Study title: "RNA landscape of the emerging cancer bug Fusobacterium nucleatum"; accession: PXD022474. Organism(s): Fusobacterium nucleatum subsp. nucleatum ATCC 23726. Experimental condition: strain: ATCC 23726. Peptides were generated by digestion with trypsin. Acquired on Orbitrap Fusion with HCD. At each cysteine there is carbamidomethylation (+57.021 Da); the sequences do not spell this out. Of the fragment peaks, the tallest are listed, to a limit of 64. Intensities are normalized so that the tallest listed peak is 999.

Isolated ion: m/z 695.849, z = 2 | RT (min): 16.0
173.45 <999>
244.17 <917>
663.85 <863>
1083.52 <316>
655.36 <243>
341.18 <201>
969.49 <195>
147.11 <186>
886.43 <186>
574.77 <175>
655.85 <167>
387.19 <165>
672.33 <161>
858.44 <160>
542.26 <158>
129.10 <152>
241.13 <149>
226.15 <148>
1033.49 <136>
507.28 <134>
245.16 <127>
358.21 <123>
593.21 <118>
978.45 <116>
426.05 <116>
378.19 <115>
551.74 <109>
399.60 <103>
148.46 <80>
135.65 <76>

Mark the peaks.
147.11 [y1 +K], 244.17 [y2 +P], 358.21 [y3 +N], 672.33 [b5], 387.19 [b6^2 +T], 1033.49 [b8 +LM[+15.9949]], 129.10 [y1-H2O], 341.18 [y3-NH3], 241.13 [b2-NH3], 378.19 [b6-H2O^2], 663.85 [precursor-CH4SO^2]

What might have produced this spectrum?
TRNYHTLM[+15.9949]NPK (99%)

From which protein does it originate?
Major outer membrane protein (HMPREF0397_1003, D5RCR8), residues 112 to 122.